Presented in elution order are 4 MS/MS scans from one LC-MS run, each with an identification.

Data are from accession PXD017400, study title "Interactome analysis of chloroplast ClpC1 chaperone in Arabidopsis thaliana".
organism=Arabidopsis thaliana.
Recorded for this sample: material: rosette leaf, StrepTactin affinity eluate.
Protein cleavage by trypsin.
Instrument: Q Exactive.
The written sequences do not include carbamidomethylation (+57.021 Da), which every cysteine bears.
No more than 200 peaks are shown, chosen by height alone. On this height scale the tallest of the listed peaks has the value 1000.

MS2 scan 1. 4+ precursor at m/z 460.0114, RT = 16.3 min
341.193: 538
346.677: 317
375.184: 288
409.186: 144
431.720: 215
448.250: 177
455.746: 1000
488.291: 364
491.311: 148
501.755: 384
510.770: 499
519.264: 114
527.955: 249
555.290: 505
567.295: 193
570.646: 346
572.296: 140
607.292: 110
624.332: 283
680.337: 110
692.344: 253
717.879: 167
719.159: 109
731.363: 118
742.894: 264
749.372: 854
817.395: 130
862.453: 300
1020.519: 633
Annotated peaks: 341.193: y3; 346.677: y6(2+); 375.184: y7(2+); 409.186: internal GHVD; 455.746: precursor-NH3(4+); 488.291: b9(2+); 491.311: b4; 501.755: y10-H2O(2+); 510.770: y10(2+); 555.290: y5; 624.332: y12(2+); 692.344: y6; 731.363: y7-H2O; 749.372: y7; 862.453: y8; 1020.519: y10
Rank 1: KKPHVNIGTIGHVDHGK
Reliability: near certain, 99%
Runners-up: none close

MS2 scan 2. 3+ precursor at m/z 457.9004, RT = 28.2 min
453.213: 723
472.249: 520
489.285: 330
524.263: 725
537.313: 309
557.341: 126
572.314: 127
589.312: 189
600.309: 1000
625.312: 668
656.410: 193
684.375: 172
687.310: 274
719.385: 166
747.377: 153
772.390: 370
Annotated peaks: 472.249: b4; 524.263: y4; 572.314: a5; 600.309: b5; 625.312: y5; 719.385: a6; 747.377: b6
Rank 1: RVSEQFTAMFR
Reliability: very likely, 90%
Runners-up: none close

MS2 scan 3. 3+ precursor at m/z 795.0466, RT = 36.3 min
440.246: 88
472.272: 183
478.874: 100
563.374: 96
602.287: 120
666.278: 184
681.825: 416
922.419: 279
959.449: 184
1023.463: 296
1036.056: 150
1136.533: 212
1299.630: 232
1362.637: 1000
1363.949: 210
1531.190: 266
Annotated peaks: 602.287: y5-CH4SO; 666.278: y5; 681.825: y11(2+); 922.419: b9; 959.449: y8-CH4SO; 1023.463: y8; 1136.533: y9; 1362.637: y11
Rank 1: GSQQYSALSVPELTQQM[Oxidation]WDAK
Reliability: very likely, 90%
Runners-up: none close

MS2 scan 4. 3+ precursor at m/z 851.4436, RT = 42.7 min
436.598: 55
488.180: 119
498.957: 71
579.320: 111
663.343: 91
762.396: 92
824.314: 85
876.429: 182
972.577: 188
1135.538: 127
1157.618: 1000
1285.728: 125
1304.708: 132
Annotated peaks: 579.320: y11(2+); 663.343: y6; 762.396: y7; 876.429: y8; 1135.538: b10; 1157.618: y11; 1304.708: y12
Rank 1: LYQMQETGALLFPAINVNDSVTK
Reliability: very likely, 90%
Runners-up: none close